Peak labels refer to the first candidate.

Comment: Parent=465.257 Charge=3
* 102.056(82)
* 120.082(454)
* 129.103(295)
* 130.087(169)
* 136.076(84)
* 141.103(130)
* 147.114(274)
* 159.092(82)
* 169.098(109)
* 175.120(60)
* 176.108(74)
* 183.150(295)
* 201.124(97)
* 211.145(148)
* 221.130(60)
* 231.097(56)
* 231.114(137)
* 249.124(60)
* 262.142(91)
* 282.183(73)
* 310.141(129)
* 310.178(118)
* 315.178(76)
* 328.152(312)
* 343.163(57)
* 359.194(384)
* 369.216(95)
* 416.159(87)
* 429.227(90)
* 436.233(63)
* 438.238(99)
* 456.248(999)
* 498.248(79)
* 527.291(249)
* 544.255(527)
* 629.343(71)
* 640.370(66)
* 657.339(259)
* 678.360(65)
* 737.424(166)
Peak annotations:
147.114 y1 +K
262.142 y2 +D
359.194 y3 +P
456.248 y4 +P
527.291 y5 +A
640.370 y6 +L
737.424 y7 +P
369.216 y7²⁺
429.227 b3 +KWN
544.255 b4 +D
657.339 b5 +I
129.103 y1-H2O
130.087 y1-NH3
438.238 y4-H2O
629.343 a5
141.103 internal AP-CO
169.098 internal AP
183.150 internal IP-CO
211.145 internal IP
282.183 internal PLA
310.141 internal PPD
343.163 internal NDI
416.159 internal WND
159.092 imm. W
Ranking:
1) KWNDIPLAPPDK (secure)
Molecular formula: C65H100N16O18 | Theoretical neutral mass: 1392.7402 Da | Share of listed intensity explained: 72% | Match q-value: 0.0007 | From protein: Aspartate transaminase (AAT1, A0A1D8PHC9) | Residues: 29-40 | Order taken from the database: K1-N3

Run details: In terms of species, the sample is from Candida albicans. Experimental condition: material: isolated mitochondria; extract: FASP trypsin digest. Enzyme: trypsin. The instrument in this experiment was LTQ Orbitrap Elite; ions were fragmented by HCD.